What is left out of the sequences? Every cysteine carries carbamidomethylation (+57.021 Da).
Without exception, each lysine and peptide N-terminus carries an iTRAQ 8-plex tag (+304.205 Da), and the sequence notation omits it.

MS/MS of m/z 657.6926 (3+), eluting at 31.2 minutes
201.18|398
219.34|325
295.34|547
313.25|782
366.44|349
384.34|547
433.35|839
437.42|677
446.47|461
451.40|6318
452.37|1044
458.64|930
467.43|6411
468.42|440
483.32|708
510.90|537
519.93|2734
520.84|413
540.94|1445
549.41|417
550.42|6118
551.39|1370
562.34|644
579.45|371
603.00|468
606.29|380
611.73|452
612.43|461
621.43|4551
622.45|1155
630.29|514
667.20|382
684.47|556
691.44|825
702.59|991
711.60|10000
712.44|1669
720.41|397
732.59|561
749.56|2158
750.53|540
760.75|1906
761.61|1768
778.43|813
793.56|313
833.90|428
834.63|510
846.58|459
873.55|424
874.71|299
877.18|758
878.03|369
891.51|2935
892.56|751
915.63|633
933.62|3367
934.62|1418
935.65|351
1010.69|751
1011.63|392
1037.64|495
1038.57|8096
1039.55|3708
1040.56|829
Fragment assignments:
451.40 y1
550.42 y2
621.43 y3
749.56 y4
933.62 y6
467.43 y6^2
540.94 y7^2
433.35 b1
562.34 b2
691.44 b3
778.43 b4
891.51 b5
1038.57 b6
519.93 b6^2
711.60 b10^2
915.63 y6-H2O
873.55 b5-H2O
702.59 b10-H2O^2
452.37 y1 isotope
551.39 y2 isotope
622.45 y3 isotope
750.53 y4 isotope
874.71 b5-H2O isotope
892.56 b5 isotope
934.62 y6 isotope
1039.55 b6 isotope
Peptide candidates: {"QEESLM(ox)PSQAVK": 0.99}
PTMs: oxidation on M6
Formula: C70[13C]14H143N21[15N]2O28S
Calculated mass: 1970.0604 Da
Cleavages seen: 10 of 11
Protein: EH domain-containing protein 1 (Ehd1, Q641Z6)
Residues: 399-410
Stretches of unproven order: P7-S8

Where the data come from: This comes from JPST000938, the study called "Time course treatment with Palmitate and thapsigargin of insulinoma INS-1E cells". Species of origin: Rattus rattus. Sample conditions: material: INS-1E insulinoma cells; strain: INS-1E. Protein digestion was performed with trypsin. Mass spectrometer LTQ Orbitrap Velos, fragmentation CID. Fragment tolerance: 0.5 m/z.